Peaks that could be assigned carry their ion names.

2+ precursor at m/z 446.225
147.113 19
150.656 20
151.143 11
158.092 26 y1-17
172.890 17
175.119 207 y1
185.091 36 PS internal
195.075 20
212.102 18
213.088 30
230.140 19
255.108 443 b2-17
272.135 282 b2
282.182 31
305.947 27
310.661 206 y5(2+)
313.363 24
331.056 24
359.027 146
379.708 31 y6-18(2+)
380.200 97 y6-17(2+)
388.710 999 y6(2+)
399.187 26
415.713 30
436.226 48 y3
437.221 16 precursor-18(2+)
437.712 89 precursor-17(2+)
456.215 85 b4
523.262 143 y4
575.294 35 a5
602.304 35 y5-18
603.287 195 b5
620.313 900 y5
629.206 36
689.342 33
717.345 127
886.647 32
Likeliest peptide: DRPSFNR 0.99
Molecular formula: C37H58N14O12
Monoisotopic mass: 890.4359 Da
Order not shown by the fragments: none

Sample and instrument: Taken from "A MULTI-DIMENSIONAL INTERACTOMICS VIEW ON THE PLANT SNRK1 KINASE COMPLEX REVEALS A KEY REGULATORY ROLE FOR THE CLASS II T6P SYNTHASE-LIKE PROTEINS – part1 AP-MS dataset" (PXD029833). The sample was prepared from Arabidopsis thaliana. The protease used was trypsin.